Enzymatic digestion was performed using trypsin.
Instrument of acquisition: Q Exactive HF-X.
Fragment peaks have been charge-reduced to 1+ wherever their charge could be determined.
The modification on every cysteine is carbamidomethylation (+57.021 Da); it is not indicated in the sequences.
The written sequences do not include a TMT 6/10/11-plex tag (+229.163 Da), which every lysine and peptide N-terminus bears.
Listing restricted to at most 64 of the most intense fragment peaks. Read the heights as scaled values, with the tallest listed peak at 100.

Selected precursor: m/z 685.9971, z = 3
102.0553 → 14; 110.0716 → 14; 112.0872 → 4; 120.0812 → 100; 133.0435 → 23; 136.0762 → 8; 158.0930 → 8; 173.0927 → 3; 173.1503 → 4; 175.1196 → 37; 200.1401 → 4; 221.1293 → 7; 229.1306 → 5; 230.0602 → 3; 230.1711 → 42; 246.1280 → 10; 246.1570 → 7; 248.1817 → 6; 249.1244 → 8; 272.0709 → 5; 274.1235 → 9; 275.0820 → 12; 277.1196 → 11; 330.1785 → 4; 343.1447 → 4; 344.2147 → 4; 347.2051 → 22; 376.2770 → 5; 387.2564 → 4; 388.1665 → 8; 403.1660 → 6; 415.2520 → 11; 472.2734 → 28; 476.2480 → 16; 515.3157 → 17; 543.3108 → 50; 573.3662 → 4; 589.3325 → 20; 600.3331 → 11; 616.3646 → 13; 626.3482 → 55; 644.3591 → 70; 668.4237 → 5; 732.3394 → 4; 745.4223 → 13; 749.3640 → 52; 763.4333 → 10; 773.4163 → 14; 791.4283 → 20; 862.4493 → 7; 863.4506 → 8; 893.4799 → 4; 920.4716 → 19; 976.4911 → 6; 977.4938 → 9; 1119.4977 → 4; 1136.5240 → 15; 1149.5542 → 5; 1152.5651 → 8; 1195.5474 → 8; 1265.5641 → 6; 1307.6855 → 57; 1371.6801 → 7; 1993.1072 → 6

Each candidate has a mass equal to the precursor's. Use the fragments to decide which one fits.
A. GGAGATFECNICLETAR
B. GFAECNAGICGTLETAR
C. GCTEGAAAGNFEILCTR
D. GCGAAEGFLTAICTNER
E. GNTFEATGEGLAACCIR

Option A. Matched b and y fragment ions: 17 for A, 6 for B, 2 for C, 1 for D and 2 for E.

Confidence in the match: high
Fragment annotation: 175.1196 y1, 246.1570 y2, 347.2051 y3, 476.2480 y4, 589.3325 y5, 749.3640 y6, 862.4493 y7, 976.4911 y8, 1136.5240 y9, 1265.5641 y10, 344.2147 b2, 415.2520 b3, 472.2734 b4, 543.3108 b5, 644.3591 b6, 791.4283 b7, 920.4716 b8, 158.0930 y1-NH3, 229.1306 y2-NH3, 330.1785 y3-NH3, 732.3394 y6-NH3, 1119.4977 y9-NH3, 626.3482 b6-H2O, 773.4163 b7-H2O, 387.2564 a3, 515.3157 a5, 616.3646 a6, 763.4333 a7, 173.0927 internal-AT, 221.1293 internal-TF-CO, 246.1280 internal-IC-CO, 249.1244 internal-TF, 274.1235 internal-IC, 275.0820 internal-CN, 277.1196 internal-FE, 388.1665 internal-CNI, 403.1660 internal-CLE, 102.0553 imm. E, 112.0872 imm. R-NH3, 120.0812 imm. F, 133.0435 imm. C(cam), 230.1711 tag ion